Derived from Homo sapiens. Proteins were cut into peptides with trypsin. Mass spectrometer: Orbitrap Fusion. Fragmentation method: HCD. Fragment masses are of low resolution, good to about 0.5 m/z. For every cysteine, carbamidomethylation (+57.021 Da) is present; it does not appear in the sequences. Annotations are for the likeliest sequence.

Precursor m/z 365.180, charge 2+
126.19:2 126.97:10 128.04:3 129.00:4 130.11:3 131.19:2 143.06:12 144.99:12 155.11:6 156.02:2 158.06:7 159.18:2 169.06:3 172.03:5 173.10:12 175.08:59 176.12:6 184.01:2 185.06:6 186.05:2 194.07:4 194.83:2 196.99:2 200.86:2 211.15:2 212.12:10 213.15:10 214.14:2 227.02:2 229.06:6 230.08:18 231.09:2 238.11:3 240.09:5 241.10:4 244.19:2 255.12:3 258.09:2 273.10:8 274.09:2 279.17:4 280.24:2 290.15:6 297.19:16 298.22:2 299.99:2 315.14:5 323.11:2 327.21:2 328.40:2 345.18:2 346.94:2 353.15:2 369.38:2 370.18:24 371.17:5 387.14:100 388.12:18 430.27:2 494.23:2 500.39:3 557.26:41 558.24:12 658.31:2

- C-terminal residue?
  Arginine, written R.

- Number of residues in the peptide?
  7 residues long.

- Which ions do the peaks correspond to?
  - y1, 175.08
- y2, 290.15
- y3, 387.14
- y5, 557.26
- y5^2, 279.17
- b2, 173.10
- b3, 230.08
- y1-NH3, 158.06
- y2-NH3, 273.10
- y3-NH3, 370.18
- b2-H2O, 155.11
- b3-H2O, 212.12
- a2, 144.99
- a4, 315.14
- y3-NH3 13C, 371.17
- y3 13C, 388.12
- y5 13C, 558.24

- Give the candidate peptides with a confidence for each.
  {"GDGIPDR": "secure"}

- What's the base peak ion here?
  m/z: 387.14 | Ion: y3 | Description: the last 3 residues (PDR), charge 1+

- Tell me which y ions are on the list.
  y1, y2, y3 and y5.

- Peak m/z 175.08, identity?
  mz=175.08; ion=y1; description=the last residue (R), charge 1+